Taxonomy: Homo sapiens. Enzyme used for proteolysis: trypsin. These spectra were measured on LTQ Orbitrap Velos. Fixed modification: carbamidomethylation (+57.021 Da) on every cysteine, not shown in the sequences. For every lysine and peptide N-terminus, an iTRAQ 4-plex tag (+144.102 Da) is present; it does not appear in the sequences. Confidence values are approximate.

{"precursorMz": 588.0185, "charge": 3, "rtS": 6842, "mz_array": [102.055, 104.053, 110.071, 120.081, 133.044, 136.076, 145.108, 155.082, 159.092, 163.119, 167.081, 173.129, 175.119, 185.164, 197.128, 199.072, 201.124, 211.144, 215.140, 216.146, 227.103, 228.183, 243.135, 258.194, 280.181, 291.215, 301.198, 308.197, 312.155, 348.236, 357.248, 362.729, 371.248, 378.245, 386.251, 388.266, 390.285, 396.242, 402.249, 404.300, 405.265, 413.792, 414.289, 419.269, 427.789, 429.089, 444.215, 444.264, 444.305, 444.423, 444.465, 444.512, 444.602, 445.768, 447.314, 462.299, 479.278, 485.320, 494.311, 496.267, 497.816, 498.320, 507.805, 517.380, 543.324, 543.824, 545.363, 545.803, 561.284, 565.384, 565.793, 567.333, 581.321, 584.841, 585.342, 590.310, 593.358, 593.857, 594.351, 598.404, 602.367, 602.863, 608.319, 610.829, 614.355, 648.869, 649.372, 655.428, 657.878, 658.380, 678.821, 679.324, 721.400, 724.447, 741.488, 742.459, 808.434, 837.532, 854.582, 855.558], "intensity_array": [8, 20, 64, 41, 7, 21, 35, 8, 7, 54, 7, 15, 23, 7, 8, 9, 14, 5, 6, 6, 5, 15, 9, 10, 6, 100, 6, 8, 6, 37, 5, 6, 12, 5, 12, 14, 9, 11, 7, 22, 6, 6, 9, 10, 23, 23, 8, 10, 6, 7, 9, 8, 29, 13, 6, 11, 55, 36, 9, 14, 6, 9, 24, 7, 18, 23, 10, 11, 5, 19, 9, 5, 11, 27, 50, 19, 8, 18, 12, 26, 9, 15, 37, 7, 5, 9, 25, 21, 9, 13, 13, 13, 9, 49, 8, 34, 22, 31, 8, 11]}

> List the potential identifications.
IQVLGSLVSLEMGK
Chance of being right: 99%

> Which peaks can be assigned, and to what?
immonium E 102.055; immonium M 104.053; cleaved tag 145.108; b1 258.194; y1 291.215; y2 348.236; b2 386.251; y3 479.278; b3 485.320; y9-NH3(2+) 545.803; y4-H2O 590.310; b4 598.404; y4 608.319; b5 655.428; y5 721.400; b6-H2O 724.447; b6 742.459; y6 808.434; b7-H2O 837.532

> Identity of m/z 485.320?
You are looking at b3 at m/z 485.320, which corresponds to the first 3 residues (IQV), charge 1+.

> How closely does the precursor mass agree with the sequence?
Against the calculated m/z of 588.0177, the error is +1.3 ppm.

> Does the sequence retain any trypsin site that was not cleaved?
The peptide contains none.

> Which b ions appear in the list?
b1, b2, b3, b4, b5 and b6.